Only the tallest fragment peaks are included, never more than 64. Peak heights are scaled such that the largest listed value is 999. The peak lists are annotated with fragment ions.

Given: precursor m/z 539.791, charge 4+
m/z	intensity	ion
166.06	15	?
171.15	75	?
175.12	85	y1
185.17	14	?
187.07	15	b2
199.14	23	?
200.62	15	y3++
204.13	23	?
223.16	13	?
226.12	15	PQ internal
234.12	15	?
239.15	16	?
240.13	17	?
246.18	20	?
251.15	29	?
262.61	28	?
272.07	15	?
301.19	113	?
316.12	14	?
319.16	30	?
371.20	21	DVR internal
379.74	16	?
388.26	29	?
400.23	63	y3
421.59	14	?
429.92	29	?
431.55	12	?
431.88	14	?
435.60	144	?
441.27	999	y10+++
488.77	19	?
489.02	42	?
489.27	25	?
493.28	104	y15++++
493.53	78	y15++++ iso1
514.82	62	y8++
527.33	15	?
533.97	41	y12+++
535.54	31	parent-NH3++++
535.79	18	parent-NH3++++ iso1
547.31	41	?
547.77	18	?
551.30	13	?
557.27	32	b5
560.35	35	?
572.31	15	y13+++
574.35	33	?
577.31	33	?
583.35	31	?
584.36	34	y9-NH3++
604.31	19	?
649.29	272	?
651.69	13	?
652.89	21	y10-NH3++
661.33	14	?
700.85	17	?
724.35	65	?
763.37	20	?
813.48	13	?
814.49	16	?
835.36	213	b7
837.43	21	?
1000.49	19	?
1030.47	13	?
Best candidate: ADVRDYDHRVLLRFPQR [very strong, 99%]
Modified residues: none | Theoretical neutral mass: 2155.1399 Da | Bonds covered: 7 of 16 | Order not fixed by the main ion series: A1-D2, V3-R4, Y6-D7, H8-R9, V10-F14, P15-Q16

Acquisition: Sample organism: Homo sapiens. Sample details: strain: primary adipose-derived stem cells; medium: StemPro E8 serum- and albumin-free medium; time: 24 h preconditioning; method: nanoUPLC C18 reversed phase, Q Exactive Plus, positive mode, label-free. The proteins had been digested by trypsin. MS2 fragmentation method: HCD.